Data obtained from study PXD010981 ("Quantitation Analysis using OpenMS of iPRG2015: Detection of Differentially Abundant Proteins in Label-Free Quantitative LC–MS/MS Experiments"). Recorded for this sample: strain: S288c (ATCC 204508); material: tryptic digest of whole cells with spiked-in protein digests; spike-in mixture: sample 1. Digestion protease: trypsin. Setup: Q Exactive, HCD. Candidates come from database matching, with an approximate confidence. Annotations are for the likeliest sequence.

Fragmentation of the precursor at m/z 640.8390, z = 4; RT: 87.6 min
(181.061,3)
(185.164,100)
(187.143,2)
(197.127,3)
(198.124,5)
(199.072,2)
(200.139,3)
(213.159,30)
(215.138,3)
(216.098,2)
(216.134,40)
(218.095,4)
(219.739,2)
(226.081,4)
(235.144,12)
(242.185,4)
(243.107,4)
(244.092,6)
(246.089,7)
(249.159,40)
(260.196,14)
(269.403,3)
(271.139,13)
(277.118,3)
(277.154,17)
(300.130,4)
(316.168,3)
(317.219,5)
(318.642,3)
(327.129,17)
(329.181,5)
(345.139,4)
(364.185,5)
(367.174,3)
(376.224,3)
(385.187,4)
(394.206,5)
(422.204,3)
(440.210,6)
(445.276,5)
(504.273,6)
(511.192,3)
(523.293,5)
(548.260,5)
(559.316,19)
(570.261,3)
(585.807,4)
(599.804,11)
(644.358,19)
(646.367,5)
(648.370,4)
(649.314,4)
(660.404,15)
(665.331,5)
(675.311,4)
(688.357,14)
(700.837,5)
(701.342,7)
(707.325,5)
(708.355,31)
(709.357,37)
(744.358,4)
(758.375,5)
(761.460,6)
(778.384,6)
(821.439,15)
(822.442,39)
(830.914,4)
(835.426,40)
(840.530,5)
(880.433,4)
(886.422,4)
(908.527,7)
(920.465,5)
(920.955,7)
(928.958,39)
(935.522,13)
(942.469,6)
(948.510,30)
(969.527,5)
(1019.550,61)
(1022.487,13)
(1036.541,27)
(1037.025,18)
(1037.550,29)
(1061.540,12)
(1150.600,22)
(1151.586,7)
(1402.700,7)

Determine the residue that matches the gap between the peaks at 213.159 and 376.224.
A difference of 163.065 is observed; it matches tyrosine (Y), residue mass 163.063.

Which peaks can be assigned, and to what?
a2 = 185.164, int(SK-H2O) = 198.124, b2 = 213.159, int(EN-CO) = 216.098, int(SK) = 216.134, int(EN-H2O) = 226.081, y2-H2O = 242.185, int(NQ) = 243.107, int(EN) = 244.092, int(YL-CO) = 249.159, y2 = 260.196, int(FE) = 277.118, int(YL) = 277.154, int(NQG) = 300.130, int(MAI) = 316.168, y3 = 317.219, int(YLS) = 364.185, int(PTW-H2O) = 367.174, b3 = 376.224, int(PTW) = 385.187, y4 = 445.276, y5 = 559.316, y6 = 688.357, y12^2 = 701.342, int(PTWANH) = 707.325, y7 = 835.426, y15^2 = 880.433, y16^2 = 928.958, y8 = 948.510, y9 = 1019.550, y18^2 = 1036.541, y10 = 1150.600

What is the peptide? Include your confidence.
LVYLSKPTWANHMAIFENQGLK - confident

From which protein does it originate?
Aspartate aminotransferase, cytoplasmic (AAT2, P23542), residues 127 to 148.

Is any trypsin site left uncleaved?
No, none.